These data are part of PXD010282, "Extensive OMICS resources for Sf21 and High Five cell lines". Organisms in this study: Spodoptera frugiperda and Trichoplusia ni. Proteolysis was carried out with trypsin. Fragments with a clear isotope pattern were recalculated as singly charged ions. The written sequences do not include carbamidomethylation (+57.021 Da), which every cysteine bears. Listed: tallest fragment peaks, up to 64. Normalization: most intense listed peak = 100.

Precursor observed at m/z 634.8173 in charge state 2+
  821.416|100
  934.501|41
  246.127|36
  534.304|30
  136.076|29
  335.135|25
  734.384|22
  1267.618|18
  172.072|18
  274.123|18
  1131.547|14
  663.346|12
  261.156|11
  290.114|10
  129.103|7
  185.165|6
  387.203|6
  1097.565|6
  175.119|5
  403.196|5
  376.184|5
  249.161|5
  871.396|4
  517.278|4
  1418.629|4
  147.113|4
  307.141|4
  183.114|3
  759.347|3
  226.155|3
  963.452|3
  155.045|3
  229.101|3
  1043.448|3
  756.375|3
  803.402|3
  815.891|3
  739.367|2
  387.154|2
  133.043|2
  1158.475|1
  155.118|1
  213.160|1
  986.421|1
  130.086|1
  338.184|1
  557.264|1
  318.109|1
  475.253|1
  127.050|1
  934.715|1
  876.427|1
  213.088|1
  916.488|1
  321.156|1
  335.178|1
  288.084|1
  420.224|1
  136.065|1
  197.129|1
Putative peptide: GNYLSAEPVYR, probability 99%
Modifications: none
Molecular formula: C57H85N15O18
Explained intensity: 61%
Bonds covered: 8 of 10
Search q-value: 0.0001
Measured neutral mass: 1267.620 Da
Order taken from the database: G1-N2, P8-V9
Peak labels: 136.076 is immonium Y; 155.045 is b2-NH3; 172.072 is b2; 175.119 is y1; 197.129 is PV internal; 307.141 is a3; 318.109 is b3-NH3; 321.156 is y2-NH3; 335.135 is b3; 338.184 is y2; 420.224 is y3-NH3; 517.278 is y4-NH3; 534.304 is y4; 663.346 is y5; 734.384 is y6; 803.402 is y7-H2O; 821.416 is y7; 916.488 is y8-H2O; 934.501 is y8; 1097.565 is y9